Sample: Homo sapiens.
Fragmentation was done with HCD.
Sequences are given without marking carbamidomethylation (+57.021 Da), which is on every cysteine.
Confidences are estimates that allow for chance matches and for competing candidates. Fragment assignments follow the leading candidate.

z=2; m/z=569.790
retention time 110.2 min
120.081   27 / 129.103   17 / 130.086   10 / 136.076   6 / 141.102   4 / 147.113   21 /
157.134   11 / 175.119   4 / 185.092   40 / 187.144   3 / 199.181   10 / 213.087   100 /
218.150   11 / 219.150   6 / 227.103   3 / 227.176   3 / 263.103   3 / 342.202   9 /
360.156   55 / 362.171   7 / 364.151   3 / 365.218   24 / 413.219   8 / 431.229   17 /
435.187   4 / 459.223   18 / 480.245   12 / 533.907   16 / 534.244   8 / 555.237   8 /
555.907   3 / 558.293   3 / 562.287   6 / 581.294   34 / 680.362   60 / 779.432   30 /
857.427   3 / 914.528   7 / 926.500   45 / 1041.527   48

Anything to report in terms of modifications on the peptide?
Negative.

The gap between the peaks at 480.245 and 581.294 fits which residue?
The observed gap, 101.049, agrees with the residue mass of threonine (T), 101.048.

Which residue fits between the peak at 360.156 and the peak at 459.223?
Between the peaks lies a gap of 99.067, matching valine (V), for which the residue mass is 99.068.

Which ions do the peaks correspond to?
147.113 -> y(1) | 218.150 -> y(2) | 365.218 -> y(3) | 480.245 -> y(4) | 581.294 -> y(5) | 680.362 -> y(6) | 779.432 -> y(7) | 926.500 -> y(8) | 1041.527 -> y(9) | 213.087 -> b(2) | 360.156 -> b(3) | 459.223 -> b(4) | 558.293 -> b(5) | 129.103 -> y(1)-H2O | 130.086 -> y(1)-NH3 | 185.092 -> a(2) | 431.229 -> a(4) | 263.103 -> DF internal | 362.171 -> DFV internal | 364.151 -> TDF internal | 435.187 -> TDFA internal | 120.081 -> Imm-F

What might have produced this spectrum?
* PDFVVTDFAK (0.99)

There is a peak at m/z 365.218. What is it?
m/z 365.218 is y(3): the last 3 residues (FAK), charge 1+.

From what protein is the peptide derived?
Ubiquitin-like modifier-activating enzyme 1 (UBA1, P22314), residues 313 to 322.